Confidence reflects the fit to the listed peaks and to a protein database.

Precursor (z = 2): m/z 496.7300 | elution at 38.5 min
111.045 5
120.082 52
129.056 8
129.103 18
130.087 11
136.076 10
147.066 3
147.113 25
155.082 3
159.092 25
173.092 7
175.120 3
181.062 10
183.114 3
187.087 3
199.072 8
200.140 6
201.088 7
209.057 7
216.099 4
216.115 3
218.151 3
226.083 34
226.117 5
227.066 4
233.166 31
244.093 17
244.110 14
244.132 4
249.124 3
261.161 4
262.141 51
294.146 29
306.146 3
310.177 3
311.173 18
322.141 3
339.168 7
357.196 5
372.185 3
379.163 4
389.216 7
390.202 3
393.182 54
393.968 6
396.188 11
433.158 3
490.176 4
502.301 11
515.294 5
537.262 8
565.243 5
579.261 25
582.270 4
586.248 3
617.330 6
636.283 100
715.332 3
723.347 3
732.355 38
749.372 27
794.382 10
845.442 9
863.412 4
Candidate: ENIGWMDK (99%)
Mods: none; Chemical formula: C43H65N11O14S; Bonds covered: 7 of 7; From protein: Endoplasmic reticulum aminopeptidase 1 (ERAP1, Q9NZ08)
Marked peaks: 129.10 -> y1-H2O; 130.09 -> y1-NH3; 147.11 -> y1; 159.09 -> immonium W; 216.10 -> a2; 216.12 -> internal GW-CO; 226.08 -> b2-H2O; 227.07 -> b2-NH3; 244.09 -> b2; 244.11 -> internal GW; 244.13 -> y2-H2O; 262.14 -> y2; 339.17 -> b3-H2O; 357.20 -> internal IGW; 393.18 -> y3; 396.19 -> b4-H2O; 433.16 -> internal WMD; 490.18 -> internal GWMD; 579.26 -> y4; 582.27 -> b5-H2O; 636.28 -> y5; 749.37 -> y6; 863.41 -> y7

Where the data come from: Sample organism: Homo sapiens. Which fragmentation method? HCD.